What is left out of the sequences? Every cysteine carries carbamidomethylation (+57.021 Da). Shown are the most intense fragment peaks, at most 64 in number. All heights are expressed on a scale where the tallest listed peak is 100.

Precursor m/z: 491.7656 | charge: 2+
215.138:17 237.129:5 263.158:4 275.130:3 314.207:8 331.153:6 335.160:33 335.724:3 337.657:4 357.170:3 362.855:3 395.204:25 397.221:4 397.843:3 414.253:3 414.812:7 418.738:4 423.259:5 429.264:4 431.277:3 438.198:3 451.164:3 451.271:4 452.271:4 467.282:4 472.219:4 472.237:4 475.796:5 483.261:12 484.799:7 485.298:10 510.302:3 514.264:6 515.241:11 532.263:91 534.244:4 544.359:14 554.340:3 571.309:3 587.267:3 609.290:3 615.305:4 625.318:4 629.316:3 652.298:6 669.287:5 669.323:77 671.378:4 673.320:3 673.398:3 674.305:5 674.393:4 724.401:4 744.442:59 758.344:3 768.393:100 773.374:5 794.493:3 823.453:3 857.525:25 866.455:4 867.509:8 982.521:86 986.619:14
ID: TLVHHYGR, probability 98%
Elemental formula: C44H67N15O11
Theoretical neutral mass: 981.5144 Da
Mass error: +2.2 ppm
Share of listed intensity explained: 59%
Bonds covered: 4 of 7
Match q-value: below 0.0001
Species: Brucella abortus
Stretches of unproven order: T1-L2, Y6-R8
Fragment assignments: 768.393 -> y6; 532.263 -> y4; 982.521 -> prec; 669.323 -> y5; 335.160 -> y5++; 395.204 -> y3; 215.138 -> b2; 515.241 -> y4-NH3; 314.207 -> b3; 652.298 -> y5-NH3; 451.271 -> b4

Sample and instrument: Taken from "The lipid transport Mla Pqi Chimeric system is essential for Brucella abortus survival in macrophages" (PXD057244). This one is from Brucella abortus. Sample details: material: cell lysate; extract: Strep-tag affinity pull-down of MpcA (MagStrep XT beads). Digestion protease: trypsin. Recorded on timsTOF Pro.